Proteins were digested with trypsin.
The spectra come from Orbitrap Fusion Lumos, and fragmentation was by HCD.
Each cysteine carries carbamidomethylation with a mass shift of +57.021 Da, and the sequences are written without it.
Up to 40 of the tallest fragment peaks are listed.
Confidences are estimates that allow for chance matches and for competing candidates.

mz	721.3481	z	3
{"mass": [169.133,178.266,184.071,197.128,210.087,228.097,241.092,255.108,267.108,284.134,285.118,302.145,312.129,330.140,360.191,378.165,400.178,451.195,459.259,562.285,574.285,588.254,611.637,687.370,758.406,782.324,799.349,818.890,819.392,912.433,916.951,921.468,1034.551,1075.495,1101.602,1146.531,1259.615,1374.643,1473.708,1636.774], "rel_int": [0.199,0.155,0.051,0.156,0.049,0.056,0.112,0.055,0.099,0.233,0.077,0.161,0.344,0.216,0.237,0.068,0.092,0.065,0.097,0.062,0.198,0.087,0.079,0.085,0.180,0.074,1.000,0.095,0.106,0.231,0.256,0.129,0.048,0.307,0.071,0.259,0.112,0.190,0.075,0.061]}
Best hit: GGSGAPVYVDLAYIPNHCSGK
Match probability: 99%
Mass error: -1.7 ppm
Intensity explained: 79%
Bonds covered: 11 of 20
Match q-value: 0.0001
Source protein: Microtubule associated protein 1A (MAP1A, A0A096NSP2)
Matched peaks:
- 169.133: PV-CO internal
- 184.071: b3-H2O
- 197.128: PV internal
- 241.092: b4-H2O
- 302.145: a5
- 312.129: b5-H2O
- 330.140: b5
- 360.191: PVY internal
- 378.165: YVD internal
- 400.178: y7++
- 451.195: y4
- 459.259: PVYV internal
- 574.285: PVYVD internal
- 588.254: y5
- 687.370: PVYVDL internal
- 782.324: y7-NH3
- 799.349: y7
- 818.890: y14++
- 819.392: y14++ iso1
- 912.433: y8
- 916.951: y16++
- 1075.495: y9
- 1146.531: y10
- 1259.615: y11
- 1374.643: y12
- 1473.708: y13
- 1636.774: y14